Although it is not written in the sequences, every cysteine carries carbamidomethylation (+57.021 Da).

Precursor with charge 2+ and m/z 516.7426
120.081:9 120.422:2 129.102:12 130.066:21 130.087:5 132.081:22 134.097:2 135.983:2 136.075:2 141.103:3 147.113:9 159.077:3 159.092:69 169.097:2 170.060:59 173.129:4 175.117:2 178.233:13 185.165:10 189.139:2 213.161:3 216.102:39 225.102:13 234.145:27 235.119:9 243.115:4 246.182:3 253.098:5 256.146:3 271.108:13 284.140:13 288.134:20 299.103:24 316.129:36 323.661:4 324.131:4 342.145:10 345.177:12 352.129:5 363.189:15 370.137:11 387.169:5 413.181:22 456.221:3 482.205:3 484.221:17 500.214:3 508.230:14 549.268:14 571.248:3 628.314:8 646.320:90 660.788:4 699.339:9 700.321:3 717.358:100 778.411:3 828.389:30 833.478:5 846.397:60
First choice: WEAPWESK
Conf.: firm
Runners-up: nothing close
Modifications: none
Calculated mass: 1031.4712 Da
Precursor error: -0.6 ppm
Bonds covered: 7 of 7
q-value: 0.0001
Observed mass: 1031.471 Da
Residues whose order the peaks leave open: none
Assignments:
m/z 717.358: y6
m/z 646.320: y5
m/z 159.092: immonium W
m/z 846.397: y7
m/z 316.129: b2
m/z 828.389: y7-H2O
m/z 234.145: y2
m/z 413.181: internal PWE
m/z 288.134: a2
m/z 484.221: b4
m/z 363.189: y3
m/z 549.268: y4
m/z 508.230: precursor-NH3++
m/z 284.140: internal PW
m/z 345.177: y3-H2O
m/z 129.102: y1-H2O
m/z 699.339: y6-H2O
m/z 147.113: y1
m/z 628.314: y5-H2O
m/z 387.169: b3
m/z 130.087: y1-NH3
m/z 323.661: y5++
m/z 256.146: internal PW-CO
m/z 500.214: internal PWES
m/z 456.221: a4
m/z 141.103: internal AP-CO
m/z 700.321: y6-NH3
m/z 169.097: internal AP

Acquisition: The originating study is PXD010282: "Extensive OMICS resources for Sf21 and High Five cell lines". Species in the dataset: Spodoptera frugiperda and Trichoplusia ni. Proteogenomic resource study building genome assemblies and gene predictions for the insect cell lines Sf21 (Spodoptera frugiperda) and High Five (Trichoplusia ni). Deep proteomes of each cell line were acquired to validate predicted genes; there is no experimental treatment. The sample: strain: High Five; material: cells; extract: tryptic peptides, high pH reversed-phase prefractionated; method: MaxQuant Andromeda peak list, HCD FTMS. Protein digestion was performed with trypsin. The software merged each recognised isotope cluster into one peak at charge 1.